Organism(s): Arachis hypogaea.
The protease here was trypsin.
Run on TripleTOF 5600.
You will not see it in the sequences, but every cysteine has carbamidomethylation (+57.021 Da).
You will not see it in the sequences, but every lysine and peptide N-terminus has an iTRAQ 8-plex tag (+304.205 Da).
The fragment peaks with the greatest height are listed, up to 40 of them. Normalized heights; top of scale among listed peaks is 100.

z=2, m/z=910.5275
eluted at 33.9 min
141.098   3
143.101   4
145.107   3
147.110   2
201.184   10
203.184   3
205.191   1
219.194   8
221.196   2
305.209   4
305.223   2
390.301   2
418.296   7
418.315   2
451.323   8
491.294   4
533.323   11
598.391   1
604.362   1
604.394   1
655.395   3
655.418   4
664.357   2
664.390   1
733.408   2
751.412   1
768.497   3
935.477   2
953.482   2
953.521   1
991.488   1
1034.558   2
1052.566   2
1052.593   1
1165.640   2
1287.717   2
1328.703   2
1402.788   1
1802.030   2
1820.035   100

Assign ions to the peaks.
451.323 y1 +K
598.391 y2 +F
655.418 y3 +G
768.497 y4 +L
1287.717 y9
418.296 b1 +I
533.323 b2 +D
664.357 b3 +M
953.482 b6 +STT
1052.566 b7 +V
1165.640 b8 +L
935.477 b6-H2O
1034.558 b7-H2O
390.301 a1
1820.035 precursor

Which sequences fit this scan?
IDMSTTVLGFK
Estimated confidence: 99%

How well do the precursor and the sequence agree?
The calculated m/z equals 910.5260; accordingly, the error equals +1.6 ppm.

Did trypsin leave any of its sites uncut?
Zero.

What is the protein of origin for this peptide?
(S)-2-hydroxy-acid oxidase (Ahy_A07g036955, A0A445CHH2), residues 58 to 68; it is shared, with other genes numbering 1.